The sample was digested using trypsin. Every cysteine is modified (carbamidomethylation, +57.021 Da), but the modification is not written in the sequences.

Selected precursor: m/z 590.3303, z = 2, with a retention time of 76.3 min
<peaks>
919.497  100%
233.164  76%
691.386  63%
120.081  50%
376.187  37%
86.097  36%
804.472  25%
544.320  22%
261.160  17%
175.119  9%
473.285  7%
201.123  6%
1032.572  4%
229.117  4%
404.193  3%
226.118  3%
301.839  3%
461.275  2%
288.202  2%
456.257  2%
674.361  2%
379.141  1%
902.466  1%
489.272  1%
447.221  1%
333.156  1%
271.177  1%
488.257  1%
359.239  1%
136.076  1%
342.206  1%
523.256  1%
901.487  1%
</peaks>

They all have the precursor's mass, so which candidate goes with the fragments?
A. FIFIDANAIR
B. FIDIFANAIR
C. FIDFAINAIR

Which one? B, FIDIFANAIR.

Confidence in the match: 99%
Labelled peaks:
m/z 86.10: Imm-L/I
m/z 120.08: Imm-F
m/z 175.12: y1
m/z 201.12: ID-CO internal
m/z 229.12: ID internal
m/z 233.16: a2
m/z 261.16: b2
m/z 271.18: y2-NH3
m/z 288.20: y2
m/z 333.16: FAN internal
m/z 359.24: y3
m/z 376.19: b3
m/z 404.19: FANA internal
m/z 447.22: DIFA internal
m/z 456.26: y4-NH3
m/z 461.28: a4
m/z 473.29: y4
m/z 489.27: b4
m/z 544.32: y5
m/z 674.36: y6-NH3
m/z 691.39: y6
m/z 804.47: y7
m/z 901.49: y8-H2O
m/z 902.47: y8-NH3
m/z 919.50: y8
m/z 1032.57: y9